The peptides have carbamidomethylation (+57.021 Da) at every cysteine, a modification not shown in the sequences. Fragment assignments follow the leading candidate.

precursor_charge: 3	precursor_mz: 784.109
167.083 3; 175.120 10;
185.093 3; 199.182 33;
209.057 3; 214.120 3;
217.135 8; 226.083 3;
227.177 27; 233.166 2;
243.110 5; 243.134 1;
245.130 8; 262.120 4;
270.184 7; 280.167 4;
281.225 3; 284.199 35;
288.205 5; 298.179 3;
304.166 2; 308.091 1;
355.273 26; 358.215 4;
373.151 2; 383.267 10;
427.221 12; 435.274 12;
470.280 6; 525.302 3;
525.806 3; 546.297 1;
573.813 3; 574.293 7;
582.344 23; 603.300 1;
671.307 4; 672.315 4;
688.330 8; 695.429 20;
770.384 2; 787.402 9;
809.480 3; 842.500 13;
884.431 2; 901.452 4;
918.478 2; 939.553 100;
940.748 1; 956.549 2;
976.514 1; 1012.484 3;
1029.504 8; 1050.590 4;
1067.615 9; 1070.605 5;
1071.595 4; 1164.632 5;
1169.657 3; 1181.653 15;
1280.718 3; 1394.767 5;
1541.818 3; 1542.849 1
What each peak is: 175.120 = y1 +R, 288.205 = y2 +I, 435.274 = y3 +F, 582.344 = y4 +F, 695.429 = y5 +L, 842.500 = y6 +F, 939.553 = y7 +P, 470.280 = y7(2+), 1067.615 = y8 +Q, 1181.653 = y9 +N, 1280.718 = y10 +V, 1394.767 = y11 +N, 227.177 = b2 +LI, 284.199 = b3 +G, 383.267 = b4 +V, 809.480 = b8, 956.549 = b9 +F, 1070.605 = b10 +N, 1169.657 = b11 +V, 1050.590 = y8-NH3, 1164.632 = y9-NH3, 199.182 = a2, 355.273 = a4, 167.083 = internal-PS-H2O, 185.093 = internal-PS, 214.120 = internal-NV, 217.135 = internal-PF-CO, 243.110 = internal-NQ, 243.134 = internal-LE, 245.130 = internal-PF, 262.120 = internal-FN, 270.184 = internal-IGV, 280.167 = internal-PSL-H2O, 298.179 = internal-PSL, 358.215 = internal-PFL, 427.221 = internal-PSLE, 574.293 = internal-PSLEF, 688.330 = internal-PSLEFN
Best hit: LIGVPSLEFNVNQPFLFFIR (confidence 0.99)
PTMs: none
Elemental formula: C115H172N26O27
Monoisotopic mass: 2349.2885 Da
Matched intensity: 86%
Backbone bonds with an ion: 15 of 19
Neutral mass: 2349.305 Da
Residues the ladder does not order: P5-E8

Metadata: The study's record names Ixodes scapularis and Oryctolagus cuniculus. Sample details: extract: urea protein extract, trypsin digest. Digestion protease: trypsin. Note that the instrument was Q Exactive HF.